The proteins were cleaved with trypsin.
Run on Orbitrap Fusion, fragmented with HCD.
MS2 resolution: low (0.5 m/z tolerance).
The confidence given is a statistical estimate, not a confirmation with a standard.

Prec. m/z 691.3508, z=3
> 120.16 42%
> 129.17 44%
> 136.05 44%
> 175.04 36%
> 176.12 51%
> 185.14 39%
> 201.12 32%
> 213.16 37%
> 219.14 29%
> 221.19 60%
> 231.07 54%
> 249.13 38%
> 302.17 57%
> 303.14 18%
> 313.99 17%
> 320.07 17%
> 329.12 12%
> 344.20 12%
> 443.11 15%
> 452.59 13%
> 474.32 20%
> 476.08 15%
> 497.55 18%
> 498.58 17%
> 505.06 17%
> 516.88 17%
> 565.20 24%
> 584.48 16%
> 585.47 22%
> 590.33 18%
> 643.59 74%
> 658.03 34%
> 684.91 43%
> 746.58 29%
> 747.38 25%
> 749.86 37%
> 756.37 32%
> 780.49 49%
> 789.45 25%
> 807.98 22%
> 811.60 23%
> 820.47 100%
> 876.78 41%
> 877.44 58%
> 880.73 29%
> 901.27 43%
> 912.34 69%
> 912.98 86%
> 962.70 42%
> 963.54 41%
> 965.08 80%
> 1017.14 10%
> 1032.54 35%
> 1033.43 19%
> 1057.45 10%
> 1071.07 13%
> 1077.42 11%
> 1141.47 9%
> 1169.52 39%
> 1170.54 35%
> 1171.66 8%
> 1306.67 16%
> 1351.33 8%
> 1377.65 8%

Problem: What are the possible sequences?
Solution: FTALFDAHHMNIAELVSR, 0.99

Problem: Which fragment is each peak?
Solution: 175.04 = y(1); 474.32 = y(4); 901.27 = y(8); 1032.54 = y(9); 516.88 = y(9)^2; 1169.52 = y(10); 585.47 = y(10)^2; 1306.67 = y(11); 1377.65 = y(12); 746.58 = y(13)^2; 820.47 = y(14)^2; 877.44 = y(15)^2; 912.34 = y(16)^2; 962.70 = y(17)^2; 249.13 = b(2); 320.07 = b(3); 452.59 = b(8)^2; 643.59 = b(11)^2; 344.20 = y(3)-NH3; 231.07 = b(2)-H2O; 221.19 = a(2); 302.17 = y(5)^2 or b(3)-H2O; 120.16 = imm F; 1033.43 = y(9) M+1; 1170.54 = y(10) M+1

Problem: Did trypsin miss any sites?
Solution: Zero missed sites.

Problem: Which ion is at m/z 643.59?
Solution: m/z 643.59, ion b(11)^2, the first 11 residues (FTALFDAHHMN), charge 2+.

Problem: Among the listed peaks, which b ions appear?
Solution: b2, b3, b8 and b11.

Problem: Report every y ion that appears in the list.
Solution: y1, y4, y8, y9, y10, y11, y12, y13, y14, y15, y16 and y17.